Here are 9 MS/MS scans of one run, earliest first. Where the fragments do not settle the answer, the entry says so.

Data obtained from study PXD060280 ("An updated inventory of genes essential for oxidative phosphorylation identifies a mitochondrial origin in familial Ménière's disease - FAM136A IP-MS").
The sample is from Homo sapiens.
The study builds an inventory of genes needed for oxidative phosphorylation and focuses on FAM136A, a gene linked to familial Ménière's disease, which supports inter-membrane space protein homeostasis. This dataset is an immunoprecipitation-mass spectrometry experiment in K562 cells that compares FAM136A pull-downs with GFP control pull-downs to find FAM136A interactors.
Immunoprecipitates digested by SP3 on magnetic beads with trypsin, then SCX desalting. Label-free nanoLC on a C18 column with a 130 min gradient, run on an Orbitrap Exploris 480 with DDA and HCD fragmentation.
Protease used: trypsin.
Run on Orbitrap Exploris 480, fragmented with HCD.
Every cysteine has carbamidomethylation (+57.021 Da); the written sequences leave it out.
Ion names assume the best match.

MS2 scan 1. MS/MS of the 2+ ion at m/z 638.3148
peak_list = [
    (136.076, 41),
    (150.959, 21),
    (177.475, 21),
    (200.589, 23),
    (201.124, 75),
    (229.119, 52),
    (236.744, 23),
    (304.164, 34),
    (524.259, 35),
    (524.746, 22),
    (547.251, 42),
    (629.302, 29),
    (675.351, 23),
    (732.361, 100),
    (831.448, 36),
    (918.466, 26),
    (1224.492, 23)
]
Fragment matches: 304.164 (y(2)), 547.251 (y(5)), 675.351 (y(6)), 732.361 (y(7)), 831.448 (y(8)), 918.466 (y(9)), 524.259 (y(10)^2+), 229.119 (b(2)), 201.124 (a(2)), 629.302 (precursor-H2O^2+)
Candidates, best first:
  DLESVGKGGEER (confidence 0.99)
Modified residues: none | Formula: C51H86N16O22 | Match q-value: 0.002 | Source protein: Isoform 2 of Dermcidin (DCD, P81605-2)

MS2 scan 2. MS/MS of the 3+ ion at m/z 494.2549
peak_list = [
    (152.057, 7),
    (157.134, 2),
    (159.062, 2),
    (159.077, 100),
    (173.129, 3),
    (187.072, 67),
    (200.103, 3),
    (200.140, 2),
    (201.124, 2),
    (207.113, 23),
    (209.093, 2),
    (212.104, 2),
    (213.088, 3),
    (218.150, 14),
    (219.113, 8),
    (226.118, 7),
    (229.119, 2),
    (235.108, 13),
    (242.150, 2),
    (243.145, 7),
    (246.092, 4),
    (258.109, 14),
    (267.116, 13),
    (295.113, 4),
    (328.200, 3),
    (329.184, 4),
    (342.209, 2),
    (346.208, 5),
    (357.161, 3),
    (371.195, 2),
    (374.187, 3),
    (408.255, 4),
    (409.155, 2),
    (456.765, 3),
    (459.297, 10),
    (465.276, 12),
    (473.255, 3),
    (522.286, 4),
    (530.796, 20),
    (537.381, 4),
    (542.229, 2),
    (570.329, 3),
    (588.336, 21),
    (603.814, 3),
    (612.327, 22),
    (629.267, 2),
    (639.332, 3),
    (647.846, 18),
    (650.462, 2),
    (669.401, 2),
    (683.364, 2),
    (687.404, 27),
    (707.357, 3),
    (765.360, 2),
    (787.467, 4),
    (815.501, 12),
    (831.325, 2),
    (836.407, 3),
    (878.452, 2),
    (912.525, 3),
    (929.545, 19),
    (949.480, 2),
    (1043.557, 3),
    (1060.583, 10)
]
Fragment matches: 218.150 (y(2)), 346.208 (y(3)), 459.297 (y(4)), 588.336 (y(5)), 687.404 (y(6)), 815.501 (y(7)), 408.255 (y(7)^2+), 929.545 (y(8)), 465.276 (y(8)^2+), 1060.583 (y(9)), 530.796 (y(9)^2+), 612.327 (y(10)^2+), 647.846 (y(11)^2+), 683.364 (y(12)^2+), 187.072 (b(2)), 258.109 (b(3)), 200.140 (y(2)-H2O), 201.124 (y(2)-NH3), 328.200 (y(3)-H2O), 329.184 (y(3)-NH3), 570.329 (y(5)-H2O), 912.525 (y(8)-NH3), 456.765 (y(8)-NH3^2+), 1043.557 (y(9)-NH3), 522.286 (y(9)-NH3^2+), 603.814 (y(10)-NH3^2+), 639.332 (y(11)-NH3^2+), 159.077 (a(2)), 200.103 (int. QA), 207.113 (int. AY-CO), 229.119 (int. VE), 235.108 (int. AY), 242.150 (int. LQ), 243.145 (int. NK), 246.092 (int. MN), 267.116 (int. YM-CO), 295.113 (int. YM), 371.195 (int. ELQ), 374.187 (int. MNK), 409.155 (int. YMN), 473.255 (int. MNKV)
Candidates, best first:
  DAAYMNKVELQAK (confidence 0.99)
Modified residues: none | Formula: C64H105N17O21S | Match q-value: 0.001

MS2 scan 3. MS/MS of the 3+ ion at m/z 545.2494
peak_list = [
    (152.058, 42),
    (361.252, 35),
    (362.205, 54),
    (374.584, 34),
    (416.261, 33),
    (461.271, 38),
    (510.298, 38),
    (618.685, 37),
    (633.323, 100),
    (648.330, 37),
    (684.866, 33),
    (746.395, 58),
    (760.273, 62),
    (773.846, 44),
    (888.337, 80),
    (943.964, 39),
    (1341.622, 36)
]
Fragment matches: 362.205 (y(3)), 461.271 (y(4)), 633.323 (y(6)), 746.395 (y(7)), 773.846 (y(14)^2+), 760.273 (b(7)), 888.337 (b(8))
Candidates, best first:
  SGDSEVYQLGDVSQK, carrying a sodium ion in place of a proton (+21.982 Da) at an undetermined site (confidence 0.40)

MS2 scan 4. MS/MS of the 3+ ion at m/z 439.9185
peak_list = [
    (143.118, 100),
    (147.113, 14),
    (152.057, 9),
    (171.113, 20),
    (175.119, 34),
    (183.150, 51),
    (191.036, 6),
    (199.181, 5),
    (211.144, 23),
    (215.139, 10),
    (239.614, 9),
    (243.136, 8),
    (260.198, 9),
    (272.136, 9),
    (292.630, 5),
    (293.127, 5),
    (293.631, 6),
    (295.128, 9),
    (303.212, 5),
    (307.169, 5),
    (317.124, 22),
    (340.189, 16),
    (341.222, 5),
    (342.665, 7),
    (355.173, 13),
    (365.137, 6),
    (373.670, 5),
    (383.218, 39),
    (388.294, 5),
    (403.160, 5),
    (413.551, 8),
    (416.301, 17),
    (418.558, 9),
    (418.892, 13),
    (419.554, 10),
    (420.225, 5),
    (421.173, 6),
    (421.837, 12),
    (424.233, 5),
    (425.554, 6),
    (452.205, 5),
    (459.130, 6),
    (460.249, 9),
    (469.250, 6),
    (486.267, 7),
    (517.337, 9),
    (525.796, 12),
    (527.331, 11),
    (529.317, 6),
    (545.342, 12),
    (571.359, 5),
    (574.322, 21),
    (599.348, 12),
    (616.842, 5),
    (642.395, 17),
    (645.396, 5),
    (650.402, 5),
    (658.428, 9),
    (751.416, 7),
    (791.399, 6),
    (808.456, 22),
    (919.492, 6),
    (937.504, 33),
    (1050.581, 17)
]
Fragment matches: 147.113 (y(1)), 260.198 (y(2)), 388.294 (y(3)), 517.337 (y(4)), 645.396 (y(5)), 808.456 (y(6)), 937.504 (y(7)), 469.250 (y(7)^2+), 1050.581 (y(8)), 525.796 (y(8)^2+), 574.322 (y(9)^2+), 383.218 (y(9)^3+), 171.113 (b(2)), 919.492 (y(7)-H2O), 460.249 (y(7)-H2O^2+), 143.118 (a(2)), 340.189 (int. PLE), 403.160 (int. EYQ-H2O), 421.173 (int. EYQ)
Candidates, best first:
  GLPLEYQEKLK (confidence 0.99)
Modified residues: none | Formula: C61H100N14O18 | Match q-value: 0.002 | Source protein: Gamma-glutamylcyclotransferase (GGCT, O75223)

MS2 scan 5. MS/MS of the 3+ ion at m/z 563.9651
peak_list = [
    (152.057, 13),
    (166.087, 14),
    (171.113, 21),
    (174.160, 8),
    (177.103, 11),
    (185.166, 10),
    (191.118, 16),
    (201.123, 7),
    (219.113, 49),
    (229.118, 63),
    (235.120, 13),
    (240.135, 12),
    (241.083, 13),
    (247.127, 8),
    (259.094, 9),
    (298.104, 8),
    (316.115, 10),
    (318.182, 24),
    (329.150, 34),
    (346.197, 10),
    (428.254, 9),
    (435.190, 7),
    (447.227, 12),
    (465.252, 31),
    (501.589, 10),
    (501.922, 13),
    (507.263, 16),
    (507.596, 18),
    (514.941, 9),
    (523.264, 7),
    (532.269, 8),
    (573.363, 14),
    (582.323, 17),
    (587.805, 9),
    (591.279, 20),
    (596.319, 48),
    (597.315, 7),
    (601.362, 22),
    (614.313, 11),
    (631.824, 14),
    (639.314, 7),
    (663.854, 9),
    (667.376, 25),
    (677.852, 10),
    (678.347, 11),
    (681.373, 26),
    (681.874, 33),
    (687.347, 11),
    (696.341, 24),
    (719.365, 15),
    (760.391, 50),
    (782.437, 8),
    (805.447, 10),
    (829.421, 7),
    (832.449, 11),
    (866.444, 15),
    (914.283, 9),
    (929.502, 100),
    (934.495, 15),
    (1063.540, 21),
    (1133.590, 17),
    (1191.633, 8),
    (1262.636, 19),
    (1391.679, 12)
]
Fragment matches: 166.087 (y(1)), 329.150 (y(2)), 719.365 (y(5)), 832.449 (y(6)), 929.502 (y(7)), 465.252 (y(7)^2+), 1133.590 (y(9)), 1262.636 (y(10)), 631.824 (y(10)^2+), 1391.679 (y(11)), 696.341 (y(11)^2+), 760.391 (y(12)^2+), 507.263 (y(12)^3+), 171.113 (b(2)), 428.254 (b(4)), 614.313 (b(6)), 681.373 (b(12)^2+), 298.104 (int. EEG-H2O), 316.115 (int. EEG), 601.362 (int. PIRPH), 507.596 (y(12)^3+ M+1), 681.874 (b(12)^2+ M+1)
Candidates, best first:
  AVKEEGFPIRPHYF (confidence 0.99)
Modified residues: none | Formula: C81H116N20O20 | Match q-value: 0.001 | Source protein: Leucine-rich PPR motif-containing protein, mitochondrial (LRPPRC, P42704)

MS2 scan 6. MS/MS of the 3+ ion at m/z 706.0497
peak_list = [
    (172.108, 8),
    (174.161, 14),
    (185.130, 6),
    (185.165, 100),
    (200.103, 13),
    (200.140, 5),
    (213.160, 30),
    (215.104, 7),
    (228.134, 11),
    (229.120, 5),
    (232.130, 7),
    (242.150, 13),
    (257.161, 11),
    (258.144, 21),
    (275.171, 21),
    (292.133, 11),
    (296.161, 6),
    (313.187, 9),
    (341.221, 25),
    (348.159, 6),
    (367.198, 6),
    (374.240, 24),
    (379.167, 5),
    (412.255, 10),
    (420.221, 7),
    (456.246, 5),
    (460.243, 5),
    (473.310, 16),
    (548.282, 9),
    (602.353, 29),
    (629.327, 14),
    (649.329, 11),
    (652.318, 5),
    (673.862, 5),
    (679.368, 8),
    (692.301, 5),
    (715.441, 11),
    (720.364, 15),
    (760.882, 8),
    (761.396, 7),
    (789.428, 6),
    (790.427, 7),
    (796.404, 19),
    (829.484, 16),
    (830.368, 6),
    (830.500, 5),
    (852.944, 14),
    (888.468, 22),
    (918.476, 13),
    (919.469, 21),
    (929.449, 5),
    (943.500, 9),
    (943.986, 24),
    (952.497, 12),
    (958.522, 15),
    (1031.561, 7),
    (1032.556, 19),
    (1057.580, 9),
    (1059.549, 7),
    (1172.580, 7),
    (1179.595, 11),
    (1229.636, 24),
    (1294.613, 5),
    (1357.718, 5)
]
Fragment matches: 275.171 (y(2)), 374.240 (y(3)), 473.310 (y(4)), 602.353 (y(5)), 715.441 (y(6)), 829.484 (y(7)), 958.522 (y(8)), 1057.580 (y(9)), 1229.636 (y(11)), 1357.718 (y(12)), 679.368 (y(12)^2+), 760.882 (y(13)^2+), 796.404 (y(14)^2+), 852.944 (y(15)^2+), 888.468 (y(16)^2+), 952.497 (y(17)^2+), 213.160 (b(2)), 341.221 (b(3)), 412.255 (b(4)), 1059.549 (b(10)), 257.161 (y(2)-H2O), 258.144 (y(2)-NH3), 943.500 (y(17)-H2O^2+), 943.986 (y(17)-NH3^2+), 185.165 (a(2)), 1031.561 (a(10)), 172.108 (int. QA-CO), 185.130 (int. AL), 200.103 (int. QA), 200.140 (int. NI-CO), 215.104 (int. DV), 228.134 (int. NI), 229.120 (int. VE), 242.150 (int. IQ), 292.133 (int. M(diox)K), 313.187 (int. IQA), 348.159 (int. LAM(diox)), 456.246 (int. VENI)
Candidates, best first:
  VIQALAM(diox)KGDVENIEVVQK (confidence 0.90)
Modified residues: dioxidation on M7 | Formula: C91H158N24O31S | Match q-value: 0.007 | Source protein: Leucine-rich PPR motif-containing protein, mitochondrial (LRPPRC, P42704)

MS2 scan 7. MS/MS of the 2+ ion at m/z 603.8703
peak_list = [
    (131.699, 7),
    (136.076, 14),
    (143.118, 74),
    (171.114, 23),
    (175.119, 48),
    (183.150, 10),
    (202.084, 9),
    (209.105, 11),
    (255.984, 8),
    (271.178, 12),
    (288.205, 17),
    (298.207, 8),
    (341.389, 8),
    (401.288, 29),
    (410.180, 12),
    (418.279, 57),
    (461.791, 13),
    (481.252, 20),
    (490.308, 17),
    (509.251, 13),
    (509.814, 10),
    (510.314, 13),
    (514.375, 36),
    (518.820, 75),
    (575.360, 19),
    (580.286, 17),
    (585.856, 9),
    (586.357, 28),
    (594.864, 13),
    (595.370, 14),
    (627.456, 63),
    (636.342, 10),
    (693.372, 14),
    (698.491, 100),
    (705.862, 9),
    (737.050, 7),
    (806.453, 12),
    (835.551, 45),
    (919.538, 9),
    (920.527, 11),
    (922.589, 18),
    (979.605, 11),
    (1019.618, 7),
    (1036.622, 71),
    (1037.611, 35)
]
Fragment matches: 175.119 (y(1)), 288.205 (y(2)), 401.288 (y(3)), 514.375 (y(4)), 627.456 (y(5)), 698.491 (y(6)), 835.551 (y(7)), 418.279 (y(7)^2+), 922.589 (y(8)), 461.791 (y(8)^2+), 979.605 (y(9)), 490.308 (y(9)^2+), 1036.622 (y(10)), 518.820 (y(10)^2+), 575.360 (y(11)^2+), 171.114 (b(2)), 509.251 (b(6)), 580.286 (b(7)), 693.372 (b(8)), 806.453 (b(9)), 919.538 (b(10)), 271.178 (y(2)-NH3), 1019.618 (y(10)-NH3), 509.814 (y(10)-H2O^2+), 143.118 (a(2)), 481.252 (a(6)), 594.864 (precursor-H2O^2+), 202.084 (int. GGS), 209.105 (int. HA), 595.370 (precursor-H2O^2+ M+1)
Candidates, best first:
  GLGGSHALLLLR (confidence 0.99)
Modified residues: none | Formula: C54H95N17O14 | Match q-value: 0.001 | Source protein: Leucine-rich PPR motif-containing protein, mitochondrial (LRPPRC, P42704)

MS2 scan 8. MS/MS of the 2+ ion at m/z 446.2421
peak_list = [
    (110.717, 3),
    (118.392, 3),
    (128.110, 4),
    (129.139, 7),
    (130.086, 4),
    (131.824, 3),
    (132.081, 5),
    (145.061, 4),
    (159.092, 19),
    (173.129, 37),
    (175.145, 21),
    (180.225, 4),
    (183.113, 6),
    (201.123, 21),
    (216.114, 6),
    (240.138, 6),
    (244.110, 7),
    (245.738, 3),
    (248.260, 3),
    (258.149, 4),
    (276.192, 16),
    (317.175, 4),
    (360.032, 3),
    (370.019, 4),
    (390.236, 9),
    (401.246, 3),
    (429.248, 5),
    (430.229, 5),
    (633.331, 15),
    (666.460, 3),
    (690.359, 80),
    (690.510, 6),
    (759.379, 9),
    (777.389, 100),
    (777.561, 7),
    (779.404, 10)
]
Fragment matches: none
Candidates, best first: not identified

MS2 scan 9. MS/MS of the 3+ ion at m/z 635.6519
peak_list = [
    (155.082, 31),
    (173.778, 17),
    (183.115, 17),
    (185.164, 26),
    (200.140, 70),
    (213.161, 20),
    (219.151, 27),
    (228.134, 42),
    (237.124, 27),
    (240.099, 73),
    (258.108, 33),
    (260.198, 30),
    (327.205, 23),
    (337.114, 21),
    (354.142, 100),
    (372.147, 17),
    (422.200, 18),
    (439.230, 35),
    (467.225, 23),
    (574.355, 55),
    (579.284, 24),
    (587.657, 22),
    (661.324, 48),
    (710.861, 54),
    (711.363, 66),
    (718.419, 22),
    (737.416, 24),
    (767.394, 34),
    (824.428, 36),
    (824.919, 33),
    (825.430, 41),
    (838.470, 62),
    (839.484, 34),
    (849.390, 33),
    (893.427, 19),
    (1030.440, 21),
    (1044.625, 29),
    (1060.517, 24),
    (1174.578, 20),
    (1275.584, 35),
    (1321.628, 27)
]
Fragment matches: 260.198 (y(2)), 574.355 (y(5)), 737.416 (y(6)), 838.470 (y(7)), 1060.517 (y(9)), 1174.578 (y(10)), 1321.628 (y(11)), 661.324 (y(11)^2+), 710.861 (y(12)^2+), 767.394 (y(13)^2+), 824.428 (y(14)^2+), 258.108 (b(2)), 372.147 (b(3)), 579.284 (y(10)-NH3^2+), 240.099 (b(2)-H2O), 354.142 (b(3)-H2O), 467.225 (b(4)-H2O), 185.164 (int. IV-CO), 200.140 (int. NI-CO), 213.161 (int. IV), 228.134 (int. NI), 327.205 (int. NIV), 337.114 (int. NAE(na)), 711.363 (y(12)^2+ M+1)
Candidates, best first:
  EQNIVFNAETYSNLIK + a sodium ion in place of a proton (+21.982 Da) (site open) (confidence 0.90)
Source protein: Leucine-rich PPR motif-containing protein, mitochondrial (LRPPRC, P42704)